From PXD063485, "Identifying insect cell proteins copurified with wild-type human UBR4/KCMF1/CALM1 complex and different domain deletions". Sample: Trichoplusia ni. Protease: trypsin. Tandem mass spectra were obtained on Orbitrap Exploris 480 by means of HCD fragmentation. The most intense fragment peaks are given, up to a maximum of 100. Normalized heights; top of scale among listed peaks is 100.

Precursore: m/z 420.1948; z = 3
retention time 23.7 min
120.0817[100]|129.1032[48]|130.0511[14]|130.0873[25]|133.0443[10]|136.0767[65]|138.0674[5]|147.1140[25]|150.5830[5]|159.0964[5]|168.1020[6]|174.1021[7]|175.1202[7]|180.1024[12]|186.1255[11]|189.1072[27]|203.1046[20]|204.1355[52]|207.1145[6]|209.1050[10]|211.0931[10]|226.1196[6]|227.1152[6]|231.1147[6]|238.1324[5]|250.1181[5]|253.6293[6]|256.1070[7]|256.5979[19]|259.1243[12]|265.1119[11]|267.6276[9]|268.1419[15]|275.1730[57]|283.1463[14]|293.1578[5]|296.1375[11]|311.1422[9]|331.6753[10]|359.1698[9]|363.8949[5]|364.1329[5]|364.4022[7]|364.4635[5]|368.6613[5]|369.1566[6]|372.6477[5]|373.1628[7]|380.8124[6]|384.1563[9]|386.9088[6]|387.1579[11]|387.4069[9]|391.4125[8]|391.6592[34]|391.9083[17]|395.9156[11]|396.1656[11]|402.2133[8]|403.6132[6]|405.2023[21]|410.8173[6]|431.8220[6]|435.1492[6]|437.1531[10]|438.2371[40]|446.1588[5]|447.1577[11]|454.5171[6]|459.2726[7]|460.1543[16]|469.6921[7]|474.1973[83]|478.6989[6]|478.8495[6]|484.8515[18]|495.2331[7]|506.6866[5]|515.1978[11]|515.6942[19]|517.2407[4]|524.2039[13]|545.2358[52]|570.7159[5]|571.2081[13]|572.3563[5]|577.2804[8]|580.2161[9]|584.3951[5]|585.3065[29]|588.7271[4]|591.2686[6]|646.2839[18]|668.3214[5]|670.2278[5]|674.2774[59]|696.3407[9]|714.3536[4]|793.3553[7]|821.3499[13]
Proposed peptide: SRDDAEFYAGK
Match confidence: 0.99
Modified residues: none
Calculated monoisotopic mass: 1257.5626 Da
Mass error: -0.0 ppm
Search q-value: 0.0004
Protein's organism: Trichoplusia ni
What each peak is: {"immonium F": 120.0817, "y1-18": 129.1032, "y1-17": 130.0873, "immonium Y": 136.0767, "y1": 147.1140, "y2-18": 186.1255, "y2": 204.1355, "b2-17": 227.1152, "y3": 275.1730, "internal FY-28": 283.1463, "y5^2": 293.1578, "internal FY": 311.1422, "b3": 359.1698, "y4": 438.2371, "b4": 474.1973, "a5": 517.2407, "b5": 545.2358, "y5": 585.3065, "a6": 646.2839, "b6": 674.2774, "y6-18": 696.3407, "y6": 714.3536, "a7": 793.3553, "b7": 821.3499}